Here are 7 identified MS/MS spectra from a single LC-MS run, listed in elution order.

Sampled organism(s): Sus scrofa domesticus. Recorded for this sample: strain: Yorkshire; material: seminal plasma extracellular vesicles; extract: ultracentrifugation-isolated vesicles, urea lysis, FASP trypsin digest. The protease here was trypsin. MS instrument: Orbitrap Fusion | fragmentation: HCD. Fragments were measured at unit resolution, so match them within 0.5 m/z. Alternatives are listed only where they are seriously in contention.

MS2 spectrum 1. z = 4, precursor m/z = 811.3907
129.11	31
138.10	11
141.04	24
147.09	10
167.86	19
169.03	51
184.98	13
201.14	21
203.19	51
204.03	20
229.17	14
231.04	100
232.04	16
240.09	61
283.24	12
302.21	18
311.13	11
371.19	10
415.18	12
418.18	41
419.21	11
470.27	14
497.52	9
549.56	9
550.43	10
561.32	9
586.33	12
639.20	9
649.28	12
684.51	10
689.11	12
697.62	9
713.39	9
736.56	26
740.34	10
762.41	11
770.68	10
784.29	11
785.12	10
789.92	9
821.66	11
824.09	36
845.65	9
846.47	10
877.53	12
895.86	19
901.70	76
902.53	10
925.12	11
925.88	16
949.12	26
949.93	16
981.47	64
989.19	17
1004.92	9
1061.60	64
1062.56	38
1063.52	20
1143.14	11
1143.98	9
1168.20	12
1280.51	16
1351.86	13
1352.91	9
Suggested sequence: TEAPAAPAAQETKSDGAPASDSKPSSTEAAPSSK
Confidence in the match: 0.99
Residues the ladder does not order: T1-E2, P7-A8, A9-Q10, E11-K13, S14-A17, P18-K23, P24-S25, S26-T27, E28-A30, P31-S33
What each peak is:
129.11	31	y1-18
138.10	11	unassigned
141.04	24	unassigned
147.09	10	y1
167.86	19	unassigned
169.03	51	unassigned
184.98	13	unassigned
201.14	21	unassigned
203.19	51	a2
204.03	20	unassigned
229.17	14	unassigned
231.04	100	b2
232.04	16	unassigned
240.09	61	unassigned
283.24	12	unassigned
302.21	18	b3
311.13	11	unassigned
371.19	10	a4
415.18	12	unassigned
418.18	41	y4
419.21	11	y4+i
470.27	14	b5
497.52	9	unassigned
549.56	9	unassigned
550.43	10	unassigned
561.32	9	unassigned
586.33	12	unassigned
639.20	9	unassigned
649.28	12	unassigned
684.51	10	unassigned
689.11	12	y7
697.62	9	unassigned
713.39	9	unassigned
736.56	26	unassigned
740.34	10	unassigned
762.41	11	b9-18
770.68	10	unassigned
784.29	11	unassigned
785.12	10	unassigned
789.92	9	unassigned
821.66	11	unassigned
824.09	36	y17^2
845.65	9	y26^3
846.47	10	unassigned
877.53	12	y9
895.86	19	unassigned
901.70	76	y28^3
902.53	10	unassigned
925.12	11	unassigned
925.88	16	unassigned
949.12	26	y30^3
949.93	16	unassigned
981.47	64	y31^3
989.19	17	y21^2
1004.92	9	unassigned
1061.60	64	y11
1062.56	38	y11+i
1063.52	20	unassigned
1143.14	11	unassigned
1143.98	9	unassigned
1168.20	12	y24^2
1280.51	16	unassigned
1351.86	13	y28^2
1352.91	9	unassigned

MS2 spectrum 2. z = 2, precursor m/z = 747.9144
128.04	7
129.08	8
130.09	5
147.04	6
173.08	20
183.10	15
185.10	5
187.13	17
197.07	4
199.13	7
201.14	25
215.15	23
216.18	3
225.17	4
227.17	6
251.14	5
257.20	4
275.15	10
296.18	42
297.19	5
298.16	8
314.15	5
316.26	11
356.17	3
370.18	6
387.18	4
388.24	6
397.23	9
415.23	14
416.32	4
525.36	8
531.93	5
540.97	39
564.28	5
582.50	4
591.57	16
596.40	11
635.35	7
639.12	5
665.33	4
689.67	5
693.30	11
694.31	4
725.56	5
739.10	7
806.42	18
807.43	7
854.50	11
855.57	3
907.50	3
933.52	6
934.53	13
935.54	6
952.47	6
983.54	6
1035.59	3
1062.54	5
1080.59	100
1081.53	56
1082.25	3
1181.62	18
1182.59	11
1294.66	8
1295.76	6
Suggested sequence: VTLTPEEEAHLKK
Confidence in the match: 0.99
Residues the ladder does not order: V1-T2
What each peak is:
128.04	7	unassigned
129.08	8	y1-18
130.09	5	unassigned
147.04	6	y1
173.08	20	a2
183.10	15	b2-18
185.10	5	unassigned
187.13	17	unassigned
197.07	4	unassigned
199.13	7	unassigned
201.14	25	b2
215.15	23	unassigned
216.18	3	unassigned
225.17	4	unassigned
227.17	6	unassigned
251.14	5	unassigned
257.20	4	y2-18
275.15	10	y2
296.18	42	b3-18
297.19	5	unassigned
298.16	8	unassigned
314.15	5	b3
316.26	11	unassigned
356.17	3	unassigned
370.18	6	unassigned
387.18	4	a4
388.24	6	y3
397.23	9	b4-18
415.23	14	b4
416.32	4	b4+i
525.36	8	y4
531.93	5	unassigned
540.97	39	y9^2
564.28	5	unassigned
582.50	4	unassigned
591.57	16	y10^2
596.40	11	y5
635.35	7	unassigned
639.12	5	unassigned
665.33	4	unassigned
689.67	5	unassigned
693.30	11	unassigned
694.31	4	unassigned
725.56	5	y6
739.10	7	parent-18^2
806.42	18	unassigned
807.43	7	unassigned
854.50	11	y7
855.57	3	y7+i
907.50	3	unassigned
933.52	6	unassigned
934.53	13	unassigned
935.54	6	unassigned
952.47	6	b9-18
983.54	6	y8
1035.59	3	unassigned
1062.54	5	y9-18
1080.59	100	y9
1081.53	56	y9+i
1082.25	3	unassigned
1181.62	18	y10
1182.59	11	y10+i
1294.66	8	y11
1295.76	6	y11+i

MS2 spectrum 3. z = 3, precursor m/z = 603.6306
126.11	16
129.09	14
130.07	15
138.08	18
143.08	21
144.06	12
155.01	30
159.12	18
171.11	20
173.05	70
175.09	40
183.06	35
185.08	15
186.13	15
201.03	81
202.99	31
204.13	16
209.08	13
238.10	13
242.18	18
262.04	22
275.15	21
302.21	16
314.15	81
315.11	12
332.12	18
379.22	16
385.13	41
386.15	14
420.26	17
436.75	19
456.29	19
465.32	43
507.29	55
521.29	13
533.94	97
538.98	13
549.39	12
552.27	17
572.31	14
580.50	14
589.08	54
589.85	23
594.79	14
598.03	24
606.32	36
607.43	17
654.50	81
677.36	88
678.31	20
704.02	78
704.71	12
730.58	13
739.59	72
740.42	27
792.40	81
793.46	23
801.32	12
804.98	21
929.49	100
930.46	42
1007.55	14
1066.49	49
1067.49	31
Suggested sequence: EAMAVLQHHDAVSGTSR
Confidence in the match: 0.99
Residues the ladder does not order: E1-A2, L6-Q7, G14-T15
What each peak is:
126.11	16	unassigned
129.09	14	unassigned
130.07	15	unassigned
138.08	18	unassigned
143.08	21	unassigned
144.06	12	unassigned
155.01	30	unassigned
159.12	18	unassigned
171.11	20	unassigned
173.05	70	a2
175.09	40	y1
183.06	35	b2-18
185.08	15	unassigned
186.13	15	unassigned
201.03	81	b2
202.99	31	unassigned
204.13	16	unassigned
209.08	13	unassigned
238.10	13	unassigned
242.18	18	unassigned
262.04	22	y2
275.15	21	unassigned
302.21	16	unassigned
314.15	81	b3-18
315.11	12	unassigned
332.12	18	b3
379.22	16	unassigned
385.13	41	b4-18
386.15	14	b4-18+i
420.26	17	y4
436.75	19	y12^3
456.29	19	y9-18^2
465.32	43	y9^2
507.29	55	y5
521.29	13	unassigned
533.94	97	y10^2
538.98	13	unassigned
549.39	12	unassigned
552.27	17	unassigned
572.31	14	unassigned
580.50	14	unassigned
589.08	54	unassigned
589.85	23	unassigned
594.79	14	unassigned
598.03	24	unassigned
606.32	36	y6
607.43	17	y6+i
654.50	81	y12^2
677.36	88	y7
678.31	20	y7+i
704.02	78	y13^2
704.71	12	unassigned
730.58	13	unassigned
739.59	72	y14^2
740.42	27	unassigned
792.40	81	y8
793.46	23	y8+i
801.32	12	unassigned
804.98	21	y15^2
929.49	100	y9
930.46	42	y9+i
1007.55	14	unassigned
1066.49	49	y10
1067.49	31	y10+i

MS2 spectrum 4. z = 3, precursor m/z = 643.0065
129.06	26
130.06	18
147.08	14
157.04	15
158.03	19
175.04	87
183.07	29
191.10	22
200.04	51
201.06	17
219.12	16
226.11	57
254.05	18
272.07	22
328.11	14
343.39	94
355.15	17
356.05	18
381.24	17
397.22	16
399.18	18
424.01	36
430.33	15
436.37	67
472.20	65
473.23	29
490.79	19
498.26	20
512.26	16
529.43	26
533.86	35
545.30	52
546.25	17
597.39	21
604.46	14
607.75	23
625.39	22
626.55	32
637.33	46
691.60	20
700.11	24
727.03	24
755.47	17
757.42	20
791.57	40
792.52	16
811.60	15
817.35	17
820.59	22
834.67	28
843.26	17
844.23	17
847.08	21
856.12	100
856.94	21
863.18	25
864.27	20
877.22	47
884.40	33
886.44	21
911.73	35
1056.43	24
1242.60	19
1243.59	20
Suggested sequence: AQEEAERLEADRVAALR
Confidence in the match: 0.99
Residues the ladder does not order: A1-Q2, A5-E6, R7-E9, A10-D11
What each peak is:
129.06	26	unassigned
130.06	18	unassigned
147.08	14	unassigned
157.04	15	y1-18
158.03	19	y1-17
175.04	87	y1
183.07	29	b2-17
191.10	22	unassigned
200.04	51	b2
201.06	17	unassigned
219.12	16	unassigned
226.11	57	unassigned
254.05	18	unassigned
272.07	22	unassigned
328.11	14	unassigned
343.39	94	y6^2
355.15	17	unassigned
356.05	18	unassigned
381.24	17	unassigned
397.22	16	unassigned
399.18	18	unassigned
424.01	36	y11^3
430.33	15	y4
436.37	67	y8^2
472.20	65	unassigned
473.23	29	unassigned
490.79	19	y13^3
498.26	20	unassigned
512.26	16	y5-17
529.43	26	y5
533.86	35	y14^3
545.30	52	unassigned
546.25	17	unassigned
597.39	21	unassigned
604.46	14	unassigned
607.75	23	unassigned
625.39	22	unassigned
626.55	32	unassigned
637.33	46	parent-18^3
691.60	20	unassigned
700.11	24	y12^2 or b12^2
727.03	24	unassigned
755.47	17	unassigned
757.42	20	unassigned
791.57	40	unassigned
792.52	16	unassigned
811.60	15	unassigned
817.35	17	unassigned
820.59	22	b15^2
834.67	28	unassigned
843.26	17	unassigned
844.23	17	unassigned
847.08	21	unassigned
856.12	100	unassigned
856.94	21	unassigned
863.18	25	unassigned
864.27	20	unassigned
877.22	47	b16^2
884.40	33	unassigned
886.44	21	unassigned
911.73	35	unassigned
1056.43	24	b9
1242.60	19	b11
1243.59	20	unassigned

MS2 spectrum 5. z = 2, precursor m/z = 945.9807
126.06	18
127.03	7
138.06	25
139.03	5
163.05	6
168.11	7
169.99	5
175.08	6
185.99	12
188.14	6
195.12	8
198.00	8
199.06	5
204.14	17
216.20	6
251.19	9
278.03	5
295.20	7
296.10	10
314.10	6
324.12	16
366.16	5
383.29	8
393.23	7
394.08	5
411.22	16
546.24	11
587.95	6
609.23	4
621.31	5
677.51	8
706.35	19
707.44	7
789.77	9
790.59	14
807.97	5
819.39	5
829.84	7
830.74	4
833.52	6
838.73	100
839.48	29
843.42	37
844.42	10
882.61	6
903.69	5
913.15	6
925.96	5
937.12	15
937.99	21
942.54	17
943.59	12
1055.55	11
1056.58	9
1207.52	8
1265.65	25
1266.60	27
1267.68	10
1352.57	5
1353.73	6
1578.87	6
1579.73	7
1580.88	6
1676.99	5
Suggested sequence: QSPPESPILVHC[Carbamidomethyl]SAGVGR
Confidence in the match: 0.99
Residues the ladder does not order: Q1-S2, P4-S6, P7-I8, H11-C12, S13-G17
What each peak is:
126.06	18	unassigned
127.03	7	unassigned
138.06	25	unassigned
139.03	5	unassigned
163.05	6	unassigned
168.11	7	unassigned
169.99	5	unassigned
175.08	6	y1
185.99	12	unassigned
188.14	6	a2
195.12	8	unassigned
198.00	8	b2-18
199.06	5	unassigned
204.14	17	unassigned
216.20	6	b2
251.19	9	unassigned
278.03	5	unassigned
295.20	7	b3-18
296.10	10	b3-17
314.10	6	y3-17
324.12	16	unassigned
366.16	5	unassigned
383.29	8	unassigned
393.23	7	b4-17
394.08	5	unassigned
411.22	16	unassigned
546.24	11	y6
587.95	6	unassigned
609.23	4	b6-17
621.31	5	unassigned
677.51	8	unassigned
706.35	19	y7 or b7-17
707.44	7	unassigned
789.77	9	y15^2
790.59	14	unassigned
807.97	5	unassigned
819.39	5	b8-17
829.84	7	unassigned
830.74	4	unassigned
833.52	6	unassigned
838.73	100	y16^2
839.48	29	unassigned
843.42	37	y8
844.42	10	y8+i
882.61	6	unassigned
903.69	5	unassigned
913.15	6	unassigned
925.96	5	unassigned
937.12	15	parent-18^2
937.99	21	unassigned
942.54	17	y9
943.59	12	y9+i
1055.55	11	y10
1056.58	9	y10+i
1207.52	8	unassigned
1265.65	25	y12
1266.60	27	unassigned
1267.68	10	unassigned
1352.57	5	unassigned
1353.73	6	unassigned
1578.87	6	y15
1579.73	7	y15+i
1580.88	6	unassigned
1676.99	5	unassigned

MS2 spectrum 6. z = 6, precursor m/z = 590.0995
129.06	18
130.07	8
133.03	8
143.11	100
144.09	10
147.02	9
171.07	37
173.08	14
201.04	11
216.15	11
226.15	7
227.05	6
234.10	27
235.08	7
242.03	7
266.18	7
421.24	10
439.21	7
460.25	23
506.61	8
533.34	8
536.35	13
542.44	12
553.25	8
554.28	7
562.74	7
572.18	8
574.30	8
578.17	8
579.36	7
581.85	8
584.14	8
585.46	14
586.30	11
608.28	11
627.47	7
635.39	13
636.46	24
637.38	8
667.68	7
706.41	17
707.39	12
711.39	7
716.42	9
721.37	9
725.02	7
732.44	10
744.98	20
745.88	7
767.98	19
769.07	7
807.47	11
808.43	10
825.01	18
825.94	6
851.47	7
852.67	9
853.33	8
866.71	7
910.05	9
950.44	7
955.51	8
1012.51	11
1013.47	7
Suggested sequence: GLAEGDHGFHVHQFGDNTQGC[Carbamidomethyl]TSAGPHFNPESK
Confidence in the match: 0.99
Residues the ladder does not order: G1-L2, E4-N17, T18-Q19, T22-S23, P26-H27, P30-E31
What each peak is:
129.06	18	y1-18
130.07	8	unassigned
133.03	8	unassigned
143.11	100	a2
144.09	10	unassigned
147.02	9	y1
171.07	37	b2
173.08	14	unassigned
201.04	11	unassigned
216.15	11	y2-18
226.15	7	unassigned
227.05	6	unassigned
234.10	27	y2
235.08	7	unassigned
242.03	7	b3
266.18	7	unassigned
421.24	10	unassigned
439.21	7	unassigned
460.25	23	y4
506.61	8	unassigned
533.34	8	unassigned
536.35	13	unassigned
542.44	12	y10^2
553.25	8	unassigned
554.28	7	unassigned
562.74	7	unassigned
572.18	8	unassigned
574.30	8	y5
578.17	8	unassigned
579.36	7	unassigned
581.85	8	unassigned
584.14	8	unassigned
585.46	14	unassigned
586.30	11	unassigned
608.28	11	unassigned
627.47	7	unassigned
635.39	13	unassigned
636.46	24	y12^2
637.38	8	unassigned
667.68	7	unassigned
706.41	17	unassigned
707.39	12	unassigned
711.39	7	unassigned
716.42	9	y13^2
721.37	9	y6
725.02	7	unassigned
732.44	10	unassigned
744.98	20	y14^2
745.88	7	unassigned
767.98	19	unassigned
769.07	7	unassigned
807.47	11	unassigned
808.43	10	unassigned
825.01	18	unassigned
825.94	6	unassigned
851.47	7	unassigned
852.67	9	unassigned
853.33	8	unassigned
866.71	7	unassigned
910.05	9	b17^2
950.44	7	unassigned
955.51	8	y8
1012.51	11	y9
1013.47	7	y9+i

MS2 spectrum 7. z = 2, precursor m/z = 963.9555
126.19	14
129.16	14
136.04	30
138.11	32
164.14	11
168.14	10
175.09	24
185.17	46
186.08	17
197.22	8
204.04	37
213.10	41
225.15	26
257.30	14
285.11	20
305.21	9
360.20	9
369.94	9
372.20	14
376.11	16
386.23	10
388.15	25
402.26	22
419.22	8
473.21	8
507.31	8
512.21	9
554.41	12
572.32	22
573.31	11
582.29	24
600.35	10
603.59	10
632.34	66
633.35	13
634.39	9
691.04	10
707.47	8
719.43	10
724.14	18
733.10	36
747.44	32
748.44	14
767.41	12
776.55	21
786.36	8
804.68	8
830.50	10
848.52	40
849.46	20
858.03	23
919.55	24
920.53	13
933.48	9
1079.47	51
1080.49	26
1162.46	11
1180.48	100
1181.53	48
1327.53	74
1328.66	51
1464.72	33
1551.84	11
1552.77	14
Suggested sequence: VIYSHFTC[Carbamidomethyl]ATDTENIR
Confidence in the match: 0.99
Residues the ladder does not order: V1-I2, A9-D11, T12-E13, N14-I15
What each peak is:
126.19	14	unassigned
129.16	14	unassigned
136.04	30	Y immonium
138.11	32	unassigned
164.14	11	unassigned
168.14	10	unassigned
175.09	24	y1
185.17	46	a2
186.08	17	unassigned
197.22	8	unassigned
204.04	37	unassigned
213.10	41	b2
225.15	26	unassigned
257.30	14	unassigned
285.11	20	unassigned
305.21	9	unassigned
360.20	9	unassigned
369.94	9	unassigned
372.20	14	unassigned
376.11	16	b3
386.23	10	unassigned
388.15	25	unassigned
402.26	22	y3
419.22	8	unassigned
473.21	8	unassigned
507.31	8	unassigned
512.21	9	unassigned
554.41	12	unassigned
572.32	22	a5
573.31	11	unassigned
582.29	24	b5-18
600.35	10	b5
603.59	10	unassigned
632.34	66	y5
633.35	13	y5+i
634.39	9	unassigned
691.04	10	unassigned
707.47	8	unassigned
719.43	10	a6
724.14	18	unassigned
733.10	36	y12^2
747.44	32	y6 or b6
748.44	14	unassigned
767.41	12	unassigned
776.55	21	y13^2
786.36	8	unassigned
804.68	8	unassigned
830.50	10	b7-18 or y7-18
848.52	40	b7 or y7
849.46	20	unassigned
858.03	23	y14^2
919.55	24	y8
920.53	13	y8+i
933.48	9	unassigned
1079.47	51	y9
1080.49	26	y9+i
1162.46	11	b10-18 or y10-18
1180.48	100	y10
1181.53	48	y10+i
1327.53	74	y11
1328.66	51	y11+i
1464.72	33	y12
1551.84	11	y13
1552.77	14	unassigned